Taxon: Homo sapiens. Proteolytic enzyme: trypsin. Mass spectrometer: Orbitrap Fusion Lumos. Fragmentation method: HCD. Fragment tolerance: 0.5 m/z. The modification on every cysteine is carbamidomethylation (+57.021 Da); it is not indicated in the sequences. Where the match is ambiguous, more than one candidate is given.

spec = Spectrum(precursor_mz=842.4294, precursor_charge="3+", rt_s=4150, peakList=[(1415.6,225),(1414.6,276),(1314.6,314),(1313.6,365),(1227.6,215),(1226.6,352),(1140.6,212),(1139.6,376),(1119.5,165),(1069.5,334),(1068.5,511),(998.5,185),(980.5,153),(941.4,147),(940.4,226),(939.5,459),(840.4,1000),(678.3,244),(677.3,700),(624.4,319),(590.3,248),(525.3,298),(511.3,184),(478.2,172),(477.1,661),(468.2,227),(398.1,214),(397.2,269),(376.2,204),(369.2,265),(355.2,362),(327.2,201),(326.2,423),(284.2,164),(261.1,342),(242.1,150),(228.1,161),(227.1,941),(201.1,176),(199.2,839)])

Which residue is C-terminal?
Lysine [K].

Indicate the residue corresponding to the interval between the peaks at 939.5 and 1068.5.
A residue mass of 129.0, that of glutamate (E), matches the observed gap of 129.0.

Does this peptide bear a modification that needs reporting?
The answer is no.

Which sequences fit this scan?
{"IIVAAGVTDTGLTSSAEVYSITDNK": "probable, 90%"}

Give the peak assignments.
a_2	199.2
b_2	227.1
y_2	261.1
b_3	326.2
a_4	369.2
y_3	376.2
b_4	397.2
b_5	468.2
y_4	477.1
y_4 iso1	478.2
b_6	525.3
y_5	590.3
b_7	624.4
y_6	677.3
y_6 iso1	678.3
y_7	840.4
y_8	939.5
y_8 iso1	940.4
b_11-H2O	980.5
b_11	998.5
y_9	1068.5
y_9 iso1	1069.5
y_10	1139.6
y_10 iso1	1140.6
y_11	1226.6
y_11 iso1	1227.6
y_12	1313.6
y_12 iso1	1314.6
y_13	1414.6
y_13 iso1	1415.6

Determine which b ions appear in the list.
b2, b3, b4, b5, b6, b7 and b11.

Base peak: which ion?
m/z 840.4: y_7, the last 7 residues (YSITDNK), charge 1+.